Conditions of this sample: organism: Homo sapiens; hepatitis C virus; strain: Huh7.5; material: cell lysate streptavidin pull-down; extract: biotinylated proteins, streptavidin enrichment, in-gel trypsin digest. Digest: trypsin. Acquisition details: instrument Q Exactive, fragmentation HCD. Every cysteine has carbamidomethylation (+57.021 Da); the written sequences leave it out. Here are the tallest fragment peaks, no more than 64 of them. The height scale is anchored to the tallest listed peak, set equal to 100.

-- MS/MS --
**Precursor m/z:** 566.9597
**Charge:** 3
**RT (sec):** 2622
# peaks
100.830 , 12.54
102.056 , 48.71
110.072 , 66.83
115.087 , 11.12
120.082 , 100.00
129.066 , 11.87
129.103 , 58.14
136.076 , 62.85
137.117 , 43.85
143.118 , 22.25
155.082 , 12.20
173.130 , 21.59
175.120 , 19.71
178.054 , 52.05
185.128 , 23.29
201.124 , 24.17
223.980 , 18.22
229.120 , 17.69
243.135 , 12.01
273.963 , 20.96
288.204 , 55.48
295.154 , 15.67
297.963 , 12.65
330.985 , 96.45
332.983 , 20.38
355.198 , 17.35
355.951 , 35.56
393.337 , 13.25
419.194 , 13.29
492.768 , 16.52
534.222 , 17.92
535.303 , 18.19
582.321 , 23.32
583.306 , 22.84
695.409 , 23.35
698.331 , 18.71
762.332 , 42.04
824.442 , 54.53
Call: R(+10.01)TVQSLEIDLDSM(+15.99)R(+10.01) (99%)
Elemental formula: C56[13C]12H119N13[15N]8O26S
Calculated mass: 1697.8521 Da
Intensity explained: 26%
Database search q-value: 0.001
Protein: Keratin, type I cytoskeletal 18 (KRT18, P05783)
Location: 301-314
Neutral mass: 1697.857 Da
Fragment ions: 102.056 is imm(E); 185.128 is y1; 355.198 is y3-CH4SO; 419.194 is y3; 534.222 is y4; 582.321 is b5; 583.306 is y5-CH4SO; 695.409 is b6; 698.331 is y6-CH4SO; 762.332 is y6; 824.442 is b7